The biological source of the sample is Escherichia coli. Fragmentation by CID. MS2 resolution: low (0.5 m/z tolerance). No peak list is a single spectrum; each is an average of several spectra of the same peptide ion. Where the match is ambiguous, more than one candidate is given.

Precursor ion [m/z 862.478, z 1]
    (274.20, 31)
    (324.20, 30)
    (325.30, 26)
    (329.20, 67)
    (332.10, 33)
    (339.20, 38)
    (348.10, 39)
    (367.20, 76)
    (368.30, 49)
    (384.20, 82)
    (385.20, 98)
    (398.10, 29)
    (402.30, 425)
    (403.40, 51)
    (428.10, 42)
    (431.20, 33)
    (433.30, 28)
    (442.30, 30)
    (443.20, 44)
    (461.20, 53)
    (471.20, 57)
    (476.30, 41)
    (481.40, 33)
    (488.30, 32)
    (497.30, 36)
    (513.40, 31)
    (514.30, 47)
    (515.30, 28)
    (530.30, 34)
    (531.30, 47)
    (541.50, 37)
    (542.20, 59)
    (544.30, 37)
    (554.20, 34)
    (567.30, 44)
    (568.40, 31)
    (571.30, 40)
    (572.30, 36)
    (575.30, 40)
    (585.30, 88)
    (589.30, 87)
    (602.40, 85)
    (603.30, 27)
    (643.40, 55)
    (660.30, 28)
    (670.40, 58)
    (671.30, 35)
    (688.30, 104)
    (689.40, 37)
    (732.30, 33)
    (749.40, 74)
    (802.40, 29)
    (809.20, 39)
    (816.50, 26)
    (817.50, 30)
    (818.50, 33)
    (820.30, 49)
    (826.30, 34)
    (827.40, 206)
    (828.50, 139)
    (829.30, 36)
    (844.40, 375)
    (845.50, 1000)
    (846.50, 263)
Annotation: 402.30 [y_3+], 602.40 [y_5+], 589.30 [b_5+], 688.30 [b_6+], 384.20 [y_3-H2O+], 385.20 [y_3-NH3+], 585.30 [y_5-NH3+], 844.40 [prec-H2O+], 845.50 [prec-NH3+], 403.40 [y_3+ iso1], 603.30 [y_5+ iso1], 689.40 [b_6+ iso1]
First choice: LFAEQVR
Confidence in the match: confident
Modifications: none
Chemical formula: C39H63N11O11
Calculated monoisotopic mass: 861.4709 Da
Matched intensity: 49%
Bond coverage: 4 of 6
Source protein: Pyruvate dehydrogenase E1 component (aceE, P0AFG8)
Protein positions: 807-813